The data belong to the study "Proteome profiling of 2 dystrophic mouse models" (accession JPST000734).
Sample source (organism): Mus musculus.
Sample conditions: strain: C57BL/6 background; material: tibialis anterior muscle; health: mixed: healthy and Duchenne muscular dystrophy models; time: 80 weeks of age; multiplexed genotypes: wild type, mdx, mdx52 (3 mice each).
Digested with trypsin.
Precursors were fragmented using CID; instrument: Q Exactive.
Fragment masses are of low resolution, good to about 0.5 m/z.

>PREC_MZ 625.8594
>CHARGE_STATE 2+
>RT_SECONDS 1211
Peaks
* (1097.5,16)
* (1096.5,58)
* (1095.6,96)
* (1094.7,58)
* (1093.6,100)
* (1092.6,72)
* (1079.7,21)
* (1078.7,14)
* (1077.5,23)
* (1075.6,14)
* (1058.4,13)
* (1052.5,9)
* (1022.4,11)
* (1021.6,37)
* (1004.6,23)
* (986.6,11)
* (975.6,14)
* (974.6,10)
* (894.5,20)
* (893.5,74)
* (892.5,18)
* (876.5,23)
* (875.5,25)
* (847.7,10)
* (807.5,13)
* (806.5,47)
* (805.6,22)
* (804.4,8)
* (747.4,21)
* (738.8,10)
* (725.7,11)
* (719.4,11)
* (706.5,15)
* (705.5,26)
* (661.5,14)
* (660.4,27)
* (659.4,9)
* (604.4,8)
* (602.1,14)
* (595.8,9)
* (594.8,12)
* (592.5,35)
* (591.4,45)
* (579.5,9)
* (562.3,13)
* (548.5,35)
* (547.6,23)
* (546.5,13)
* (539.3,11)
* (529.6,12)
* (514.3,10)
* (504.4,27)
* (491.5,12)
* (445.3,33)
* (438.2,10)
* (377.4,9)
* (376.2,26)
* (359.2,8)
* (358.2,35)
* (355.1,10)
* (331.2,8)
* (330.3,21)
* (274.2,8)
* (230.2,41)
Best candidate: (+229.16)-QSTNSGAK(+229.16) [firm]
Modified residues: a TMT 6/10/11-plex tag on the N-terminus and a TMT 6/10/11-plex tag on K8; Calculated mass: 1249.7032 Da; Precursor error: +0.8 ppm; Explained intensity: 35%; Backbone bonds with an ion: 7 of 7; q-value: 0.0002; Protein match: Junctophilin-2 (Jph2, Q9ET78); Protein positions: 98-105; Protein's organism: Mus musculus; Measured neutral mass: 1249.704 Da
Assigned peaks:
330.3 → a1
358.2 → b1
359.2 → b1 13C
376.2 → y1
377.4 → y1 13C
445.3 → b2
504.4 → y3
546.5 → b3
591.4 → y4
660.4 → b4
661.5 → b4 13C
705.5 → y5
706.5 → y5 13C
719.4 → a5
747.4 → b5
804.4 → b6
806.5 → y6
807.5 → y6 13C
875.5 → b7
893.5 → y7
894.5 → y7 13C